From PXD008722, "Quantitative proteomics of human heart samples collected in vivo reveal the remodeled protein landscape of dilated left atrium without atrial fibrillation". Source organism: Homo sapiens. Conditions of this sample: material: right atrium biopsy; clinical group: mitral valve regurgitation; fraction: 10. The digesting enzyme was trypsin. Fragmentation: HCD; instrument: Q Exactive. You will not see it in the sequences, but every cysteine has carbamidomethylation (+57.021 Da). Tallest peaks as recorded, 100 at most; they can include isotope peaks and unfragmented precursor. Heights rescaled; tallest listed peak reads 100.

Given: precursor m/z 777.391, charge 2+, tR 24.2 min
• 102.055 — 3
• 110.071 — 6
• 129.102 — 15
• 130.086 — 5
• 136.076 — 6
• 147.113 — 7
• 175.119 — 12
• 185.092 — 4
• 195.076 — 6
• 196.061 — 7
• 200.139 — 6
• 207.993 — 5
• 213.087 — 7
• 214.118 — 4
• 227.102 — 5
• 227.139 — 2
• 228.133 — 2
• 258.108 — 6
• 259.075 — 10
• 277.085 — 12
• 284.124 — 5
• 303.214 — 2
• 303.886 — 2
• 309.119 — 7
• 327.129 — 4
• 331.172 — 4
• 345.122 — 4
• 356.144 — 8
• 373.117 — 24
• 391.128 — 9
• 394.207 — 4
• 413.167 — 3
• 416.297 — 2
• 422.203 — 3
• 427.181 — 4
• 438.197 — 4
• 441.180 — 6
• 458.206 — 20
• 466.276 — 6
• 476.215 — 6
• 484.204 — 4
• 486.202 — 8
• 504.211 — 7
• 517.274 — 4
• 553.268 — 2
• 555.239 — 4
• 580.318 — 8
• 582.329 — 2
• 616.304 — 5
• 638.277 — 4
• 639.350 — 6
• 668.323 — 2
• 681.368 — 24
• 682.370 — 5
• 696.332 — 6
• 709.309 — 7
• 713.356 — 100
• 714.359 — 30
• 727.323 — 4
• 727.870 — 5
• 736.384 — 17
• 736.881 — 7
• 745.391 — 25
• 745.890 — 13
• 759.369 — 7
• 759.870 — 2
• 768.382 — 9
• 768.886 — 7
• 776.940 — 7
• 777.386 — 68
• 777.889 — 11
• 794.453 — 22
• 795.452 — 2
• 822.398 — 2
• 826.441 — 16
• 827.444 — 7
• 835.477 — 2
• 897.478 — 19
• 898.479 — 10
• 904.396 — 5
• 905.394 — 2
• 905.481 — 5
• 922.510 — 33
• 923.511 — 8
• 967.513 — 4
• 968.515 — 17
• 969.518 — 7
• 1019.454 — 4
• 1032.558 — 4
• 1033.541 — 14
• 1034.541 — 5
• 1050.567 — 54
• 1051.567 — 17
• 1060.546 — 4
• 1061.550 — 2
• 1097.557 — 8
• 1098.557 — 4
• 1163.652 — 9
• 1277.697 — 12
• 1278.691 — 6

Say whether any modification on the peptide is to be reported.
Yes. Present: oxidation on M2.

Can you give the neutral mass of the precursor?
The calculation (m/z − 1.00728) × 2 returns 1552.767 Da.

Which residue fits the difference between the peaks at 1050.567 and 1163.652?
The step is 113.085; leucine or isoleucine (L/I) has residue mass 113.084 and matches it.

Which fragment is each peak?
147.113  y1 +K
303.214  y2 +R
466.276  y3 +Y
580.318  y4 +N
681.368  y5 +T
794.453  y6 +L
922.510  y7 +Q
1050.567  y8 +Q
1163.652  y9 +I
582.329  y9^2
1277.697  y10 +N
639.350  y10^2
277.085  b2 +EM[Oxidation]
391.128  b3 +N
504.211  b4 +I
129.102  y1-H2O
130.086  y1-NH3
905.481  y7-NH3
1032.558  y8-H2O
1033.541  y8-NH3
517.274  y8-NH3^2
213.087  b2-CH4SO
259.075  b2-H2O
327.129  b3-CH4SO
373.117  b3-H2O
486.202  b4-H2O
696.332  b6-CH4SO
102.055  a1
476.215  a4
745.391  parent-CH4SO^2
768.382  parent-H2O^2
777.386  parent^2
136.076  immonium Y
682.370  y5+i
745.890  parent-CH4SO^2+i
768.886  parent-H2O^2+i
777.889  parent^2+i
795.452  y6+i
923.511  y7+i
1034.541  y8-NH3+i
1051.567  y8+i
1278.691  y10+i

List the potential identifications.
1) EM[Oxidation]NIQQLTNYRK (99%)